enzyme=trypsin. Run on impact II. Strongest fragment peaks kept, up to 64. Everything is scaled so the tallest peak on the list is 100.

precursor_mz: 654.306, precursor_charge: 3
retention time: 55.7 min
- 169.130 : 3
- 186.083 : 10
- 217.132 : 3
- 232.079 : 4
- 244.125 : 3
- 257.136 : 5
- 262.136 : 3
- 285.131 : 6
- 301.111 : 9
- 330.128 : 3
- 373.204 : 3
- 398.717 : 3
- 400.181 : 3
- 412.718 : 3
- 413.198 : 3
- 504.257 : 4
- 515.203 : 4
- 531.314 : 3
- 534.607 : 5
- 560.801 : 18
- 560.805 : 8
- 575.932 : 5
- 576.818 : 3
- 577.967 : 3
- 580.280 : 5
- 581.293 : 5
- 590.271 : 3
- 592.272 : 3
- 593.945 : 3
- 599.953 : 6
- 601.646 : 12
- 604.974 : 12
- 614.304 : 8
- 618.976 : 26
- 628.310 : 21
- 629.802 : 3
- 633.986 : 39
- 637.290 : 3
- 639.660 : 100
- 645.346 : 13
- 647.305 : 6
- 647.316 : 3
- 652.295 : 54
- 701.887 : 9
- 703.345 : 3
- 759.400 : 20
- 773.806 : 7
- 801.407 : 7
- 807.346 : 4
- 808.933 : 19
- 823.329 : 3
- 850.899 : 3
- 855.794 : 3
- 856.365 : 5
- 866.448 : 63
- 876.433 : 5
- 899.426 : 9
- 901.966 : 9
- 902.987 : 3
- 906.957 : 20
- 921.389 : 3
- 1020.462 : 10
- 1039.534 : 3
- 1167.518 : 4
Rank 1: YPIEHGIITNWDDMEK
Match confidence: 45%
Alternatives: anything else, 55%
Neutral mass: 1959.896 Da
Fragment matches: 560.801: b10-H2O++, 599.953: y15+++, 652.295: y11-H2O++, 823.329: y6, 850.899: y14++, 899.426: y15++